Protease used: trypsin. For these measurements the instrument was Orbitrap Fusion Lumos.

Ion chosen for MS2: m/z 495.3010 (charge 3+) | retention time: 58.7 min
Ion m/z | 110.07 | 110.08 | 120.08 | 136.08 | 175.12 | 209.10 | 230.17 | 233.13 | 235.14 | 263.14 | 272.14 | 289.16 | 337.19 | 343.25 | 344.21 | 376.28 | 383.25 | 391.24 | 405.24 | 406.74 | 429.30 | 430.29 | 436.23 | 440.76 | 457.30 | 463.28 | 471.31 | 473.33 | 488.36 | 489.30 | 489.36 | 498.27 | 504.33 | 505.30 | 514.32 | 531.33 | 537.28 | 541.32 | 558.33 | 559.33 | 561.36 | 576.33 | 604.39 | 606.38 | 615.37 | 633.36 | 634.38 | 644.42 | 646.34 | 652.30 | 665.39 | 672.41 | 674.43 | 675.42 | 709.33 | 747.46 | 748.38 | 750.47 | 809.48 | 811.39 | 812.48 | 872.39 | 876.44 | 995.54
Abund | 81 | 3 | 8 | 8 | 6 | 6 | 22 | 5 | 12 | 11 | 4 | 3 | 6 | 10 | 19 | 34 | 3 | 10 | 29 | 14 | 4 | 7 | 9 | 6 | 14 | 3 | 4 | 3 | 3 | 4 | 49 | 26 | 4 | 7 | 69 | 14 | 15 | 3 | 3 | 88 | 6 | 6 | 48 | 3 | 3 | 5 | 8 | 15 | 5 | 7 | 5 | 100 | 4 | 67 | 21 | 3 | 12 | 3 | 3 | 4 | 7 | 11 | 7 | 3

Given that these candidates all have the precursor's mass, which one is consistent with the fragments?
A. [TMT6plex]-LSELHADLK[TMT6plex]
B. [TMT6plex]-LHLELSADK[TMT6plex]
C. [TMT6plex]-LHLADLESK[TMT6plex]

A - [TMT6plex]-LSELHADLK[TMT6plex]. Count of matched b and y ions: 16 for A, 2 for B and 2 for C.

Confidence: secure, 99%
Peak identities:
110.07  imm(H)
209.10  internal HA
230.17  cleaved tag
343.25  b1
376.28  y1
405.24  b5²⁺
406.74  y5²⁺
430.29  b2
440.76  b6²⁺
463.28  y6²⁺
489.30  precursor-H2O³⁺
489.36  y2
498.27  b7²⁺
531.33  a3
541.32  b3-H2O
559.33  b3
604.39  y3
644.42  a4
672.41  b4
675.42  y4
809.48  b5
812.48  y5
995.54  b7